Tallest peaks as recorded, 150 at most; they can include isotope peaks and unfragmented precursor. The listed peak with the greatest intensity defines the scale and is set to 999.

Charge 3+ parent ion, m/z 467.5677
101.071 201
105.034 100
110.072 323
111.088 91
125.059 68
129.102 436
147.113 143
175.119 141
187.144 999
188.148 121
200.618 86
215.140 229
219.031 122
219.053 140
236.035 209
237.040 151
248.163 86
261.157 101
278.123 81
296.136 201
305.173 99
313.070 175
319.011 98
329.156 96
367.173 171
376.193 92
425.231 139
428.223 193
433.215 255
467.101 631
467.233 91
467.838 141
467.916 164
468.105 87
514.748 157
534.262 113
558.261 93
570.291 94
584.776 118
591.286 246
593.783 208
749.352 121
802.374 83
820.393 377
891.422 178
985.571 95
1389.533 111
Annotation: [(187.144, "a2"), (820.393, "y9"), (110.072, "Imm-H"), (433.215, "y4"), (591.286, "y6"), (215.140, "b2"), (593.783, "y13 2+"), (296.136, "int(ASH)"), (891.422, "y10"), (367.173, "int(ASHA)"), (514.748, "y11 2+"), (175.119, "y1"), (188.148, "a2 isotope"), (749.352, "y8"), (584.776, "y13-H2O 2+"), (534.262, "y5"), (558.261, "y12 2+"), (376.193, "y3"), (802.374, "y9-H2O"), (278.123, "int(ASH-H2O)")]
ID: TLASHAASAGTGSNR
Conf.: 0.99
Formula: C55H93N21O22
Error: +0.6 ppm
Share of listed intensity explained: 51%
Cleavages seen: 11 of 14
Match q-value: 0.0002

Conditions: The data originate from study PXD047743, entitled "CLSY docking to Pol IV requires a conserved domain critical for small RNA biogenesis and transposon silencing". The sample material stems from Arabidopsis thaliana. Sample conditions: material: flowers, immunoprecipitated. Proteolytic enzyme: trypsin. Acquisition instrument: Q Exactive.